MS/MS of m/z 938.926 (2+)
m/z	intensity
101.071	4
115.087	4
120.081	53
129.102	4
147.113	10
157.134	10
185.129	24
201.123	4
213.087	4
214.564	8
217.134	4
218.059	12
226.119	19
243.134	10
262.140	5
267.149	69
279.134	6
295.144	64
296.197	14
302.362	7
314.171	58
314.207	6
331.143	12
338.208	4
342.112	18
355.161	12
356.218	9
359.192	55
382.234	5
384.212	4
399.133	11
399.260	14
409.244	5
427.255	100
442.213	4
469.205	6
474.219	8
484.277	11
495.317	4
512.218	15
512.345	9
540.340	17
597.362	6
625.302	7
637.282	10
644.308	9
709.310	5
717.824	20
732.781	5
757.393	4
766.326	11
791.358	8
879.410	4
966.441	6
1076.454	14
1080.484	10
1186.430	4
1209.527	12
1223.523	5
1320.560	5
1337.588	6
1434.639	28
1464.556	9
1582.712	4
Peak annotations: {"y1 +K": 147.113, "y2 +D": 262.140, "y3 +P": 359.192, "y4 +D": 474.219, "y5 +Y": 637.282, "y6 +E": 766.326, "y7 +I": 879.410, "y8 +S": 966.441, "y9 +N": 1080.484, "y10 +E": 1209.527, "b2 +FF": 295.144, "b3 +F": 442.213, "y1-H2O": 129.102, "y11-H2O": 1320.560, "y12-H2O++": 709.310, "b10-NH3": 1223.523, "a2": 267.149, "immonium F": 120.081}
Possible identities:
- FFFPEENSIEYDPDK [strong]
Chemical formula: C88H117N17O29 | Monoisotopic mass: 1875.8203 Da | Backbone bonds with an ion: 12 of 14 | Precursor neutral mass: 1875.837 Da | Stretches of unproven order: P4-E5

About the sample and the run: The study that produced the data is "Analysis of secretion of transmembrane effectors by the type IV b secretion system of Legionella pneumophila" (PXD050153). Source organism: Legionella pneumophila. Digested with trypsin. The fragmentation method was HCD, and the measurements were made on Q Exactive.